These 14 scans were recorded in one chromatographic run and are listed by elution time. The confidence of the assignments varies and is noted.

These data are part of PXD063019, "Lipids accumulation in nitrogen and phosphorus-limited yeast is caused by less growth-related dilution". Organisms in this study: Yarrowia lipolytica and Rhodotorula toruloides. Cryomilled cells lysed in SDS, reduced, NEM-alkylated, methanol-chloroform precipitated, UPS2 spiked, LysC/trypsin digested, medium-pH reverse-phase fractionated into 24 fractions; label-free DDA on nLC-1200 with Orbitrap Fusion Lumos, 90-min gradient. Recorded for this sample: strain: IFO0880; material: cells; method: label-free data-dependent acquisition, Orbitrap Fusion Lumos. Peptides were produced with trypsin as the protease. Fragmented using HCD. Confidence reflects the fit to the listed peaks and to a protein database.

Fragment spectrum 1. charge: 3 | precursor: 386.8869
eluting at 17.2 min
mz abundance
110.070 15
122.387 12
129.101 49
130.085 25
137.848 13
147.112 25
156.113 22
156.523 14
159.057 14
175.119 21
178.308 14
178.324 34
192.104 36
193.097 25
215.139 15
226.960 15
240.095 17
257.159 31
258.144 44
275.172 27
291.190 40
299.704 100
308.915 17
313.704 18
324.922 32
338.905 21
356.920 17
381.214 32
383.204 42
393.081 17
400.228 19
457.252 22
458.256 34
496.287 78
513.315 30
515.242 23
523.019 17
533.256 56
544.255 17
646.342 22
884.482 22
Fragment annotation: 129.10 y_1-H2O; 130.09 y_1-NH3; 147.11 y_1; 192.10 b_3-NH3^2; 257.16 b_4^2; 258.14 y_2-NH3; 275.17 y_2; 313.70 b_5^2; 381.21 parent-NH3^3; 383.20 b_3-NH3; 400.23 b_3; 496.29 b_4-NH3; 513.32 b_4; 515.24 y_4-H2O; 533.26 y_4; 646.34 y_5; 884.48 b_7
Candidate sequences:
- KRDLLEEQK [85%]
Modified residues: none
Molecular formula: C49H87N15O17
Monoisotopic mass: 1157.6404 Da
Explained intensity: 51%

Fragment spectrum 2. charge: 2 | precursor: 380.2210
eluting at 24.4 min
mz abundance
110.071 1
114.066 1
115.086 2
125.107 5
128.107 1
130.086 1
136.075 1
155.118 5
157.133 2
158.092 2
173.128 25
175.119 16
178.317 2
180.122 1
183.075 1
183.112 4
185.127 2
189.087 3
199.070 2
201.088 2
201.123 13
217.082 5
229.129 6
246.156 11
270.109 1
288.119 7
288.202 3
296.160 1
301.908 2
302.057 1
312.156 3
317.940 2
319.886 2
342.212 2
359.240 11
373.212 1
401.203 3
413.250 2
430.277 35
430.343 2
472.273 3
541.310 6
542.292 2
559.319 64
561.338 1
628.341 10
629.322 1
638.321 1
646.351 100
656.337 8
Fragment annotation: 157.13 internal AI-CO; 158.09 y_1-NH3; 173.13 a_2; 175.12 y_1; 183.08 internal EA-H2O; 183.11 b_2-H2O; 185.13 internal AI; 189.09 internal SE-CO; 199.07 internal SE-H2O; 201.09 internal EA; 201.12 b_2; 217.08 internal SE; 229.13 y_2-NH3; 246.16 y_2; 270.11 internal SEA-H2O; 288.12 internal SEA; 312.16 b_3-H2O; 342.21 y_3-NH3; 359.24 y_3; 401.20 b_4; 413.25 y_4-NH3; 430.28 y_4; 541.31 y_5-H2O; 542.29 y_5-NH3; 559.32 y_5; 628.34 y_6-H2O; 629.32 y_6-NH3; 646.35 y_6
Candidate sequences:
- LSEAIAR [95%]
Modified residues: none
Molecular formula: C32H58N10O11
Monoisotopic mass: 758.4287 Da
Explained intensity: 87%

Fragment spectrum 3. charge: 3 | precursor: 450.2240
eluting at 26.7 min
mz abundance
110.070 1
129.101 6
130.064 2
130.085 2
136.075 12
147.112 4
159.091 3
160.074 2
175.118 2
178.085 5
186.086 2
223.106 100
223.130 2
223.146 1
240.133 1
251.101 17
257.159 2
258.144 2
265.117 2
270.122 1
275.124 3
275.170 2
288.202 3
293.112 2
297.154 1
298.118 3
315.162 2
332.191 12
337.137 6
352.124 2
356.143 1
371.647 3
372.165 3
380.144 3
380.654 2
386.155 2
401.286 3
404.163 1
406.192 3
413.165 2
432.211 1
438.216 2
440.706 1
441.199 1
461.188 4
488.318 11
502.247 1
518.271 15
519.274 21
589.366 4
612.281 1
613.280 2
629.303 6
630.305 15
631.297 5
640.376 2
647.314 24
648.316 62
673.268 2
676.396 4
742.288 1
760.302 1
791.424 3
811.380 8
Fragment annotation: 110.07 imm(H); 175.12 y_1; 275.12 b_2; 288.20 y_2; 337.14 b_6^2; 371.65 b_7-H2O^2; 380.65 b_7^2; 386.16 b_3-H2O; 401.29 y_3; 404.16 b_3; 461.19 b_4; 488.32 y_4; 589.37 y_5; 673.27 b_6; 676.40 y_6; 742.29 b_7-H2O; 760.30 b_7; 791.42 y_7
Candidate sequences:
- HHEGPDSTSILR [90%]
Modified residues: none
Molecular formula: C56H89N19O20
Monoisotopic mass: 1347.6531 Da
Explained intensity: 13%
Organism: Rhodotorula toruloides
Likely co-fragmented peptide: SYEWGQK, 2+, precursor 449.21. Ions: 147.11 y_1; 251.10 b_2; 275.17 y_2; 332.19 y_3; 380.14 b_3; 518.27 y_4; 647.31 y_5

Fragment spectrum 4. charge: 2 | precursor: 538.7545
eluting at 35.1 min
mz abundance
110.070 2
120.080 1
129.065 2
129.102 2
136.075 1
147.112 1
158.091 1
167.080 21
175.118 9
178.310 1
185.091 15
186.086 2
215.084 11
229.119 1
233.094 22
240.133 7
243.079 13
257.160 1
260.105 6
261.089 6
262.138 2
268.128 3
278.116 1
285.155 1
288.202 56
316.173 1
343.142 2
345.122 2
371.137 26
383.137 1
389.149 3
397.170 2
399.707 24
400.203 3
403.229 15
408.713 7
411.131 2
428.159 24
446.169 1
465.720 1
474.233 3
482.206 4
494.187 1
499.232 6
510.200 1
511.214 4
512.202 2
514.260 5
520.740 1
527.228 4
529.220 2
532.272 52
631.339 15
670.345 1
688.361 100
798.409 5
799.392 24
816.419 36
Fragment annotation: 158.09 y_1-NH3; 175.12 y_1; 186.09 internal QG; 229.12 internal VE; 233.09 a_2; 243.08 b_2-H2O; 260.11 internal MQ; 261.09 b_2; 285.16 internal QGV; 288.20 y_2; 316.17 y_5^2; 371.14 b_3-H2O; 389.15 b_3; 399.71 y_7-H2O^2; 400.20 y_7-NH3^2; 403.23 y_3; 408.71 y_7^2; 428.16 b_4-H2O; 446.17 b_4; 465.72 y_8-NH3^2; 474.23 y_8^2; 514.26 y_4-H2O; 527.23 b_5-H2O; 532.27 y_4; 631.34 y_5; 670.35 y_6-H2O; 688.36 y_6; 798.41 y_7-H2O; 799.39 y_7-NH3; 816.42 y_7
Candidate sequences:
- EMQGVEDIR [99%]
Modified residues: none
Molecular formula: C43H73N13O17S
Monoisotopic mass: 1075.4968 Da
Explained intensity: 82%

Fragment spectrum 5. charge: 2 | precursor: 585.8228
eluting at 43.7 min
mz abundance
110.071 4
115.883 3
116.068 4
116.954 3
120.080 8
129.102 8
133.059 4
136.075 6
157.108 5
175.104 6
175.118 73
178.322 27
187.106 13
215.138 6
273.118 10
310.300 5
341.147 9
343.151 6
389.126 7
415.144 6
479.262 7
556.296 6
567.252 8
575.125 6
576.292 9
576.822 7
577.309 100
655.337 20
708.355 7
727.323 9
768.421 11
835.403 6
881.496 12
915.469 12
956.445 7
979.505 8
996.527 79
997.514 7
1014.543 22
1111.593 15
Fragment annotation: 157.11 y_1-H2O; 175.12 y_1; 273.12 y_2-NH3; 576.82 parent-H2O^2; 577.31 parent-NH3^2; 655.34 b_6; 768.42 b_7; 881.50 b_8; 915.47 y_8; 979.51 b_9-NH3; 996.53 b_9; 997.51 y_9-NH3; 1014.54 y_9
Candidate sequences:
- RVGPNMLLDR [95%]
Modified residues: none
Molecular formula: C49H87N17O14S
Monoisotopic mass: 1169.6339 Da
Explained intensity: 64%

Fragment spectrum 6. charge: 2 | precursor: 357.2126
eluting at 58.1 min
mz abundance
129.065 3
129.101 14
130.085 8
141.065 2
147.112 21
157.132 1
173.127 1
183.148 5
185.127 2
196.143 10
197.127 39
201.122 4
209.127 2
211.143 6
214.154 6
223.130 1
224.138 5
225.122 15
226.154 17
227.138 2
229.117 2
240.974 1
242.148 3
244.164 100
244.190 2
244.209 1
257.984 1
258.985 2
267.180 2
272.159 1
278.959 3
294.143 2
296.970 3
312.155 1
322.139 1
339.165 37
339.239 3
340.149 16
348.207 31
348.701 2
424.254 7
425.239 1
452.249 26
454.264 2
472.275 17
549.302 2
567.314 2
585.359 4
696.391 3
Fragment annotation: none made
Candidate sequences: unknown

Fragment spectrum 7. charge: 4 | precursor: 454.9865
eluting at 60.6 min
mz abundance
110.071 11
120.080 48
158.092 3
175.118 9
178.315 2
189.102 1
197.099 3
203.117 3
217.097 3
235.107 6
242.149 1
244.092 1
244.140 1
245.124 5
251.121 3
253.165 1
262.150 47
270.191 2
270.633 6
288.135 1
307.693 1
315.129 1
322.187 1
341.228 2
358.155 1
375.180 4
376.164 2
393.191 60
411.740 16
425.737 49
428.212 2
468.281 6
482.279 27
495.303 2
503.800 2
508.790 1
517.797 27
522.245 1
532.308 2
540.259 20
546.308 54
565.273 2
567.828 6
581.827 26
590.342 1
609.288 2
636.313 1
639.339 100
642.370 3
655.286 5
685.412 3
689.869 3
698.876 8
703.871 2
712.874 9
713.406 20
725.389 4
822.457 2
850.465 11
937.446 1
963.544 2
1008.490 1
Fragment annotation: 110.07 imm(H); 120.08 imm(F); 158.09 y_1-NH3; 175.12 y_1; 197.10 y_3^2; 242.15 internal LAG; 244.09 internal GAD; 244.14 y_2-H2O; 245.12 y_2-NH3; 253.17 b_2-NH3; 262.15 y_2; 270.19 b_2; 270.63 y_4^2; 315.13 internal AGAD; 322.19 internal AHL; 341.23 b_3; 375.18 y_3-H2O; 376.16 y_3-NH3; 393.19 y_3; 425.74 b_8^2; 482.28 b_9^2; 495.30 b_5; 508.79 b_10-H2O^2; 517.80 b_10^2; 522.25 y_4-H2O; 540.26 y_4; 546.31 b_11^2; 581.83 b_12^2; 639.34 b_13^2; 642.37 b_6; 655.29 y_5; 685.41 a_7; 703.87 b_14-H2O^2; 712.87 b_14^2; 713.41 b_7; 850.47 b_8; 963.54 b_9
Candidate sequences:
- IRAPGFAHLAGADFMSR [99%]
Modified residues: none
Molecular formula: C81H125N25O21S
Monoisotopic mass: 1815.9203 Da
Explained intensity: 88%

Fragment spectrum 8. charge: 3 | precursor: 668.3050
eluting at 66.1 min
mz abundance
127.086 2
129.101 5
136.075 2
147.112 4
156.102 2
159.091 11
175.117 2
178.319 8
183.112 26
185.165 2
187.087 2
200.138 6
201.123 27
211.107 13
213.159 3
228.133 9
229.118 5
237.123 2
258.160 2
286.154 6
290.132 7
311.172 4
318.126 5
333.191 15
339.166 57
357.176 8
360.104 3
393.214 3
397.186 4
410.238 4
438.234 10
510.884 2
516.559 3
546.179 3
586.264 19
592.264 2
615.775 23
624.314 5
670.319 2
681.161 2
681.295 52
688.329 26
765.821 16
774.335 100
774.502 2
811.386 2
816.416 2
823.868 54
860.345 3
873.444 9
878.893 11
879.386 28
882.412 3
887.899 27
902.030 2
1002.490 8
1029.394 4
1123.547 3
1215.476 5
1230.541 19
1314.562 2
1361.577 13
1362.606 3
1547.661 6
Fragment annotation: 129.10 y_1-H2O; 147.11 y_1; 159.09 imm(W); 200.14 internal VQ-CO; 201.12 a_2; 211.11 b_2-H2O; 228.13 internal VQ; 229.12 b_2; 258.16 internal VW-CO; 286.15 internal VW; 290.13 internal WM-CO; 318.13 internal WM; 333.19 y_2; 339.17 b_3-H2O; 357.18 b_3; 360.10 internal MC[+125.0477]; 438.23 b_4-H2O; 546.18 internal WMC[+125.0477]; 592.26 y_13^3; 615.78 y_9^2; 624.31 b_5-H2O; 670.32 y_5-H2O; 681.30 y_10^2; 688.33 y_5; 765.82 y_11-NH3^2; 774.34 y_11^2; 816.42 y_6; 823.87 y_12^2; 873.44 y_7; 878.89 y_13-H2O^2; 879.39 y_13-NH3^2; 887.90 y_13^2; 1002.49 y_8; 1230.54 y_9; 1361.58 y_10; 1547.66 y_11
Candidate sequences:
- EVQVWMC[+125.0477]EGKPEEWK [99%]
Modified residues: N-ethylmaleimide on C7
Molecular formula: C90H131N21O27S2
Monoisotopic mass: 2001.8965 Da
Explained intensity: 83%

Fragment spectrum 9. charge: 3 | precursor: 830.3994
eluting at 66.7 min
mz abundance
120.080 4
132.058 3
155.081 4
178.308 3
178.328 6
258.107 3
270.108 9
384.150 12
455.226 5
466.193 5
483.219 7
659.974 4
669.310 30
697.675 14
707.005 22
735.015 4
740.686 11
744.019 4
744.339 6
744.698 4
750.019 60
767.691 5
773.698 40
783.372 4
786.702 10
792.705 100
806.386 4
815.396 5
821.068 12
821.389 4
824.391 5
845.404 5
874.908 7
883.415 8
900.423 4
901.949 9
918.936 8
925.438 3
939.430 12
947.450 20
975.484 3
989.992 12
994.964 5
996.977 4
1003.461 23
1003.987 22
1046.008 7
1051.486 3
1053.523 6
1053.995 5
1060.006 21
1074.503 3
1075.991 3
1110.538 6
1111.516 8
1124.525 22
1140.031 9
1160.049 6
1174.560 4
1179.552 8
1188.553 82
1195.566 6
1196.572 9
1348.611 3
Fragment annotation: none made
Candidate sequences: no confident match

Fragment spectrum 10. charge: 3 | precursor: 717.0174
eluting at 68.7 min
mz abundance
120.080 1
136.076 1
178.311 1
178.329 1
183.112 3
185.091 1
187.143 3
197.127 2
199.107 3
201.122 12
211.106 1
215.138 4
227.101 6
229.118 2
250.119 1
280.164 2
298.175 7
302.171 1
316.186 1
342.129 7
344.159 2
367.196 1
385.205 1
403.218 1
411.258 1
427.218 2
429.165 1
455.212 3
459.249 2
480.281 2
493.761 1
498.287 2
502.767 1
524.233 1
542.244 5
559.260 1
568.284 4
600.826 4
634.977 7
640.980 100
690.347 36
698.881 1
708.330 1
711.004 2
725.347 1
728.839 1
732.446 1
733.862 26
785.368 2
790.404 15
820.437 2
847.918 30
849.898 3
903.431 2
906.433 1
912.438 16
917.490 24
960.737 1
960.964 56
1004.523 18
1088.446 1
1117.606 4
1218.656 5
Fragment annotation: 120.08 imm(F); 185.09 internal SP; 197.13 internal VP; 199.11 internal PE-CO; 201.12 a_2; 211.11 b_2-H2O; 227.10 internal PE; 229.12 b_2; 298.18 a_3; 342.13 internal PED; 427.22 a_4; 455.21 b_4; 542.24 internal PEDLS; 559.26 y_4; 568.28 y_9^2; 640.98 y_16^3; 690.35 y_11^2; 725.35 y_12-NH3^2; 733.86 y_12^2; 790.40 y_13^2; 847.92 y_14^2; 903.43 y_15-H2O^2; 912.44 y_15^2; 960.96 y_16^2
Candidate sequences:
- EVPEDLSPFPRPPEGC[+125.0477]VR [99%]
Modified residues: N-ethylmaleimide on C16
Molecular formula: C95H145N25O30S
Monoisotopic mass: 2148.0310 Da
Explained intensity: 75%

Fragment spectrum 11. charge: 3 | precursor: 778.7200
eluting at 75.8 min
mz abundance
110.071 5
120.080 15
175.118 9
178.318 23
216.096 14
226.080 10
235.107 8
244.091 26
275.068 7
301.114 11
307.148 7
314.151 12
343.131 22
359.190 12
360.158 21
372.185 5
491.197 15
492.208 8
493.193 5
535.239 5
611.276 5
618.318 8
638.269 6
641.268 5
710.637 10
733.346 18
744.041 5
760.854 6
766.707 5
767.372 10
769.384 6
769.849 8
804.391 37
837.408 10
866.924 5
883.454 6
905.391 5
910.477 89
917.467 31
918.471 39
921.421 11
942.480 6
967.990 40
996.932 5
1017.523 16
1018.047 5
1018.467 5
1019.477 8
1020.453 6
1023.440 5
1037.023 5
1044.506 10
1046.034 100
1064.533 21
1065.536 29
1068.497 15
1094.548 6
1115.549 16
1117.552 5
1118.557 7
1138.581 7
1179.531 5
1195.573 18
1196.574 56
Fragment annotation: 110.07 imm(H); 120.08 imm(F); 216.10 a_2; 226.08 b_2-H2O; 244.09 b_2; 301.11 b_3; 359.19 y_3; 618.32 y_10-H2O^2; 910.48 y_15^2; 942.48 y_7; 967.99 y_16^2; 1017.52 y_17^2; 1046.03 y_18^2; 1179.53 b_11-NH3
Candidate sequences:
- NEGVDPDVVRDPVFWLHPDK [90%]
Modified residues: none
Molecular formula: C106H156N28O32
Monoisotopic mass: 2333.1440 Da
Explained intensity: 37%

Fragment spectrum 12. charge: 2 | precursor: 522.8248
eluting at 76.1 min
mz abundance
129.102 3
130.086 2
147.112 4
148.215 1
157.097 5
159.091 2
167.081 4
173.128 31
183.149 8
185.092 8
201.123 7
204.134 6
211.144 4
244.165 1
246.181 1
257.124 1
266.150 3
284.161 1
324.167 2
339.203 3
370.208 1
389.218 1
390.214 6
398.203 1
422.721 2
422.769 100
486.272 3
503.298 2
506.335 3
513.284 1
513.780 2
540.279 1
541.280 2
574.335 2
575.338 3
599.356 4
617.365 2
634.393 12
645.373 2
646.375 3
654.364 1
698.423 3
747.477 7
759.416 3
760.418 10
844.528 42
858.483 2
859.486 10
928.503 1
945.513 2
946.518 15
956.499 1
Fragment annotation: 129.10 y_1-H2O; 130.09 y_1-NH3; 147.11 y_1; 173.13 a_2; 183.15 internal LP-CO; 201.12 b_2; 211.14 internal LP; 246.18 y_2; 339.20 internal PIQ; 389.22 internal IQF; 422.77 y_7^2; 486.27 internal PIQF; 506.34 y_4; 599.36 internal PIQFI; 617.37 y_5-NH3; 634.39 y_5; 698.42 internal PIQFIV; 747.48 y_6; 844.53 y_7
Candidate sequences:
- SLPIQFIVK [95%]
Modified residues: none
Molecular formula: C51H85N11O12
Monoisotopic mass: 1043.6379 Da
Explained intensity: 69%

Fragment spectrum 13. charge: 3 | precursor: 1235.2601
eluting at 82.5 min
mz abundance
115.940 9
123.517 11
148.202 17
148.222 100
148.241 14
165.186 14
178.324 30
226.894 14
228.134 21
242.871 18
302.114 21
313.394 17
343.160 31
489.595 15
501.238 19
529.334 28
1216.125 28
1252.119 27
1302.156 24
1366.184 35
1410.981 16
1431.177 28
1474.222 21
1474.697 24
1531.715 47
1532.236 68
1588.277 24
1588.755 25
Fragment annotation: 228.13 b_2; 343.16 b_3; 529.33 y_5; 1216.13 y_22^2; 1302.16 y_24^2; 1366.18 y_26^2; 1474.22 y_28^2; 1531.72 y_29^2; 1588.28 y_30^2
Candidate sequences:
- VQDWIDSEGATATAEDFDEQREQLQAAVAPITAK [90%]
Modified residues: none
Molecular formula: C159H247N43O59
Monoisotopic mass: 3702.7649 Da
Explained intensity: 35%

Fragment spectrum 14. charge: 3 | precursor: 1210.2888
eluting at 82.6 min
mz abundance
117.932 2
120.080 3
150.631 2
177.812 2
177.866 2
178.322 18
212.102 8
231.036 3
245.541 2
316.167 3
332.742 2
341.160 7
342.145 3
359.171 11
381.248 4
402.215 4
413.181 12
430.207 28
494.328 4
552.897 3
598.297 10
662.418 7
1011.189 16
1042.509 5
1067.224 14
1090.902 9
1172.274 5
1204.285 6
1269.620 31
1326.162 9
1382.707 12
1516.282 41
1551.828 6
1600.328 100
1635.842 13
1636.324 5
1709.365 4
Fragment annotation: 120.08 imm(F); 212.10 b_2; 316.17 internal PFA; 341.16 b_3-H2O; 342.15 b_3-NH3; 359.17 b_3; 381.25 internal PGII; 402.22 a_4; 413.18 b_4-NH3; 430.21 b_4; 494.33 internal PGIII; 598.30 b_6; 1042.51 y_20^2; 1090.90 y_32^3; 1172.27 y_34^3; 1204.29 parent-H2O^3; 1269.62 y_24^2; 1326.16 y_25^2; 1382.71 y_26^2; 1516.28 y_29^2; 1600.33 y_31^2; 1635.84 y_32^2; 1709.37 y_33^2
Candidate sequences:
- NPFAPAPGIIIPQTQPKPEPGPSMNELASNAFAAR [90%]
Modified residues: none
Molecular formula: C163H254N44O48S
Monoisotopic mass: 3627.8508 Da
Explained intensity: 80%